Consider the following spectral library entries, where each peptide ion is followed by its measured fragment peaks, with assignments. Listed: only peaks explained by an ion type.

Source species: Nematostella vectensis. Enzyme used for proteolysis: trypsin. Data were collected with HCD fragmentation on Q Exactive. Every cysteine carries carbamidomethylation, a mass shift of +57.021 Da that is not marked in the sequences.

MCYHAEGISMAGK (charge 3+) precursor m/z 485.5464
102.055 / 3 = Imm-E
104.053 / 100 = Imm-M
110.072 / 57 = Imm-H
129.102 / 51 = y1-H2O
130.086 / 19 = y1-NH3
133.043 / 8 = Imm-C(cam)
136.076 / 21 = Imm-Y
147.113 / 31 = y1
186.123 / 9 = y2-H2O
204.134 / 37 = y2
209.104 / 4 = int HA
273.134 / 9 = int YH-CO
275.171 / 34 = y3
292.078 / 8 = b2
296.602 / 4 = b4^2
301.129 / 22 = int YH
372.167 / 3 = int YHA
406.213 / 12 = y4
461.159 / 20 = int CYH
493.245 / 38 = y5
500.746 / 35 = y10^2
532.199 / 4 = int CYHA
582.279 / 16 = y11^2
592.198 / 7 = b4
653.781 / 4 = y12-NH3^2
662.293 / 40 = y12^2
792.391 / 17 = y8
849.302 / 8 = b7
863.429 / 27 = y9
1000.481 / 9 = y10
Confidence: 99%

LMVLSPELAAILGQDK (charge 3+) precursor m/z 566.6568
129.102 / 25 = y1-H2O
147.113 / 13 = y1
157.135 / 9 = int LA-CO
173.128 / 6 = int LS-CO
185.129 / 7 = int LA
185.165 / 7 = int VL-CO
199.181 / 5 = int IL-CO
201.124 / 6 = int LS
213.159 / 6 = int VL
217.136 / 42 = a2
227.103 / 33 = int PE
227.176 / 6 = int IL
244.132 / 7 = y2-H2O
245.132 / 42 = b2
262.141 / 22 = y2
314.135 / 8 = int SPE
340.187 / 8 = int PEL
344.199 / 9 = b3
447.221 / 100 = y4
544.316 / 9 = b5
560.304 / 78 = y5
577.832 / 11 = y11^2
673.391 / 43 = y6
744.427 / 39 = y7
770.411 / 11 = b7
815.465 / 32 = y8
928.544 / 8 = y9
Confidence: 99%

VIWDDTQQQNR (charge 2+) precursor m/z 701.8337
101.071 / 24 = Imm-Q
159.092 / 83 = Imm-W
175.119 / 33 = y1
185.165 / 100 = a2
213.159 / 31 = b2
417.220 / 13 = y3
545.280 / 19 = y4
587.248 / 16 = y9-NH3^2
595.759 / 13 = y9^2
673.338 / 17 = y5
774.385 / 27 = y6
889.415 / 30 = y7
1004.438 / 49 = y8
1190.519 / 66 = y9
Confidence: 90%

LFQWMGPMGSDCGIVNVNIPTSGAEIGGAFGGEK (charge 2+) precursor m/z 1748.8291
333.176 / 2 = y3
389.218 / 8 = b3
390.196 / 9 = y4
488.181 / 2 = int PMGSD
537.267 / 9 = y5
575.296 / 4 = b4
608.304 / 4 = y6
665.323 / 6 = y7
706.337 / 3 = b5
722.347 / 26 = y8
763.358 / 2 = b6
835.431 / 11 = y9
964.473 / 6 = y10
991.449 / 3 = b8
1035.506 / 2 = y11
1092.529 / 8 = y12
1179.561 / 7 = y13
1280.607 / 3 = y14
1359.652 / 8 = y15-H2O
1377.665 / 100 = y15
1490.747 / 10 = y16
1580.679 / 2 = b14
1587.764 / 2 = y17-NH3
1604.792 / 17 = y17
1679.730 / 3 = b15
1703.844 / 6 = y18
1800.888 / 2 = y19-NH3
1817.902 / 11 = y19
1892.850 / 2 = b17
1893.856 / 3 = b17 M+1
1916.981 / 6 = y20
2119.982 / 4 = b19
2120.976 / 6 = b19 M+1
Confidence: 99%

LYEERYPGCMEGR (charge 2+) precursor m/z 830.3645
136.076 / 41 = Imm-Y
158.092 / 14 = y1-NH3
175.119 / 58 = y1
232.140 / 97 = y2
249.160 / 48 = a2
277.154 / 32 = b2
406.197 / 12 = b3
563.251 / 75 = y9^2
618.775 / 9 = y10-H2O^2
627.770 / 100 = y10^2
691.336 / 30 = b5
709.272 / 8 = y6
789.297 / 10 = y7-NH3
806.331 / 84 = y7
821.363 / 33 = parent-H2O^2
821.862 / 53 = parent-NH3^2
826.410 / 8 = a6
854.407 / 14 = b6
969.389 / 47 = y8
1237.513 / 10 = y10-NH3
1428.595 / 21 = b11
1485.603 / 8 = b12
Confidence: 99%

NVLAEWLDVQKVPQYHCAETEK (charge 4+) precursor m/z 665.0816
185.129 / 17 = int LA
186.124 / 100 = a2
201.124 / 13 = int LD-CO
214.119 / 38 = b2
228.135 / 8 = int VQ
229.118 / 7 = int LD
292.133 / 13 = y7^3
314.171 / 11 = int LAE
327.203 / 14 = b3
343.162 / 8 = int DVQ
356.231 / 7 = int VQK
377.202 / 7 = y3
387.166 / 9 = int AEW
455.294 / 6 = int VQKV
577.282 / 8 = y5
631.778 / 32 = y10^2
711.009 / 11 = y17^3
737.311 / 9 = y6
745.358 / 9 = y12^2
777.709 / 11 = y19^3
800.877 / 14 = y13-NH3^2
809.386 / 8 = y13^2
815.388 / 9 = y20^3
858.923 / 8 = y14^2
874.366 / 10 = y7
916.436 / 26 = y15^2
972.974 / 18 = y16^2
1037.442 / 8 = y8
1066.020 / 11 = y17^2
1130.535 / 7 = y18^2
1262.548 / 51 = y10
1361.613 / 7 = y11
Confidence: 99%